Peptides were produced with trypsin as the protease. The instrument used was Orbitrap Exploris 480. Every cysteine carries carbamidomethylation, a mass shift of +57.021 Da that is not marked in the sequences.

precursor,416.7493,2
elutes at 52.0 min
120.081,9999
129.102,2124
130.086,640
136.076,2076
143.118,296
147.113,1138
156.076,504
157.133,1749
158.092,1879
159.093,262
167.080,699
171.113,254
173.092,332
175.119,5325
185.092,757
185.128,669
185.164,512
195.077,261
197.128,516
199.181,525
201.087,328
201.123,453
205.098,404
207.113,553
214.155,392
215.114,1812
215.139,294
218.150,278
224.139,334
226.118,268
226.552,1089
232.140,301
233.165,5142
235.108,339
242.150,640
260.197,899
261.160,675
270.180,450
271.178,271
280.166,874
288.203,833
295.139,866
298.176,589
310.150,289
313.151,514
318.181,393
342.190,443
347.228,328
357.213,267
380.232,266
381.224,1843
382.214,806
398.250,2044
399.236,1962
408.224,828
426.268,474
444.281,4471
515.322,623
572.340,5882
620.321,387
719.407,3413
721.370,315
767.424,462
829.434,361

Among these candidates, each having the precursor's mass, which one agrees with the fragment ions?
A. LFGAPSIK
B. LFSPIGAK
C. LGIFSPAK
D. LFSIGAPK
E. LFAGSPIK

LFGAPSIK, option A. Counting the matched b and y ions gives 9 for A, 5 for B, 4 for C, 4 for D and 6 for E.

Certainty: near certain, 99%
Annotation: 120.081 = imm. F; 129.102 = y1-H2O; 130.086 = y1-NH3; 147.113 = y1; 167.080 = PS-H2O internal; 185.092 = PS internal; 201.123 = SI internal; 205.098 = FG internal; 226.118 = GAP internal; 233.165 = a2; 260.197 = y2; 261.160 = b2; 280.166 = PSI-H2O internal; 298.176 = PSI internal; 313.151 = GAPS internal; 318.181 = b3; 347.228 = y3; 426.268 = y4-H2O; 444.281 = y4; 515.322 = y5; 572.340 = y6; 719.407 = y7